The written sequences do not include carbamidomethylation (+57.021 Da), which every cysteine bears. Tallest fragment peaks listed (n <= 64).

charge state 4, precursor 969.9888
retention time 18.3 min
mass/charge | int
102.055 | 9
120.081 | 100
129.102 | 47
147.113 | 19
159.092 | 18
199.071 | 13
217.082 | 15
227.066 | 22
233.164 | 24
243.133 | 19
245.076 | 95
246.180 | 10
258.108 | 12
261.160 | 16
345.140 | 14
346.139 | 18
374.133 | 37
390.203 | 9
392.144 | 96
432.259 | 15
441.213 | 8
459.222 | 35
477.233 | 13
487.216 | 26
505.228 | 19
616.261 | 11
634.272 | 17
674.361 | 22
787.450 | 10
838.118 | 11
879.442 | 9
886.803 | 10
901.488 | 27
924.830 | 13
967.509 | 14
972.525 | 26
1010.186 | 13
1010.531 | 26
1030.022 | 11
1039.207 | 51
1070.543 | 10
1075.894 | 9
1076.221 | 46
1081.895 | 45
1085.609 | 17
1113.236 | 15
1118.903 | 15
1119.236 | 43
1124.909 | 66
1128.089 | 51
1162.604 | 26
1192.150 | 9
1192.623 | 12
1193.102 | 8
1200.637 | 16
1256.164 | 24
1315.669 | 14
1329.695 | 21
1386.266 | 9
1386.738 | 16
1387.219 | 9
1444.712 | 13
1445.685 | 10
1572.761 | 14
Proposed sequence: EDFLEQSEQLFGAKPVSLTGKQEDDLANINQWVK [confident]
Precursor mass error: +1.1 ppm; Intensity explained: 77%; Bond coverage: 23 of 33; Protein match: Alpha-2-antiplasmin (SERPINF2, P08697); Location: 176-209; Species: Homo sapiens; Measured neutral mass: 3875.926 Da
Annotated peaks: 102.055 is a1; 120.081 is imm. F; 129.102 is y1-H2O; 147.113 is y1; 159.092 is imm. W; 217.082 is a2; 227.066 is b2-H2O; 233.164 is int(FL-CO); 243.133 is int(LE); 245.076 is b2; 246.180 is y2; 258.108 is int(EQ); 261.160 is int(FL); 345.140 is int(EQS); 374.133 is b3-H2O; 390.203 is int(FLE); 392.144 is b3; 432.259 is y3; 477.233 is a4; 487.216 is b4-H2O; 505.228 is b4; 616.261 is b5-H2O; 634.272 is b5; 674.361 is y5; 787.450 is y6; 879.442 is y15^2; 886.803 is y24^3; 901.488 is y7; 972.525 is y8; 1010.186 is y27^3; 1030.022 is y18^2; 1039.207 is y28^3; 1070.543 is y19-H2O^2; 1081.895 is y29^3; 1085.609 is y9; 1124.909 is y30^3; 1128.089 is y20^2; 1162.604 is y31^3; 1200.637 is y10; 1256.164 is y23^2; 1315.669 is y11; 1329.695 is y24^2; 1444.712 is y12; 1572.761 is y13

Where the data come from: The origin of the sample is Homo sapiens. Digest: trypsin. Note that fragmentation was by HCD.